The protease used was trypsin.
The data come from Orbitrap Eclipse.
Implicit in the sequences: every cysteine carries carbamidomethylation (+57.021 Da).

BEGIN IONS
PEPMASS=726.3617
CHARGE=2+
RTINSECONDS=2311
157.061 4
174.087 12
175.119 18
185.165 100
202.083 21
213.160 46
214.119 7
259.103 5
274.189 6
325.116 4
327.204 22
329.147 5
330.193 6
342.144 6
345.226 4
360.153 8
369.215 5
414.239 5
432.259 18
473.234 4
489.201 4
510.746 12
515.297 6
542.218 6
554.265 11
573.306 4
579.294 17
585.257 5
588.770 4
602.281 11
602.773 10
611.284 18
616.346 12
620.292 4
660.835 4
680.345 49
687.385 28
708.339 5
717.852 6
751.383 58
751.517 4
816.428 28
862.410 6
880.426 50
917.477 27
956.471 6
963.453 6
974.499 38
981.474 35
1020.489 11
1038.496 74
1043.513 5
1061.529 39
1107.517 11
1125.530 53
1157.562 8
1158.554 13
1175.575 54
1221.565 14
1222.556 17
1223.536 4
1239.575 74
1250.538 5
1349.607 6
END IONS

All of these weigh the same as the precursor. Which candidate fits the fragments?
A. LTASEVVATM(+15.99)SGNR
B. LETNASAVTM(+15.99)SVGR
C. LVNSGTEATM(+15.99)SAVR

Candidate C: LVNSGTEATM(+15.99)SAVR. The counts of b and y ions that match are 1 for A, 1 for B and 17 for C.

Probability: 99%
Fragment assignments: y1 = 175.119, y2 = 274.189, y3 = 345.226, y4 = 432.259, y5 = 579.294, y6 = 680.345, y7 = 751.383, y8 = 880.426, y9 = 981.474, y10 = 1038.496, y11 = 1125.530, y12 = 1239.575, y12(2+) = 620.292, b2 = 213.160, b3 = 327.204, b4 = 414.239, b11 = 1107.517, y5-CH4SO = 515.297, y6-CH4SO = 616.346, y7-CH4SO = 687.385, y8-CH4SO = 816.428, y8-H2O = 862.410, y9-CH4SO = 917.477, y9-H2O = 963.453, y10-CH4SO = 974.499, y10-H2O = 1020.489, y10-H2O(2+) = 510.746, y11-CH4SO = 1061.529, y11-H2O(2+) = 554.265, y12-CH4SO = 1175.575, y12-H2O = 1221.565, y12-NH3 = 1222.556, y12-H2O(2+) = 611.284, b10-CH4SO = 956.471, b11-CH4SO = 1043.513, a2 = 185.165, precursor-NH3(2+) = 717.852, int(NS-CO) = 174.087, int(NS) = 202.083, int(VN) = 214.119, int(NSGT) = 360.153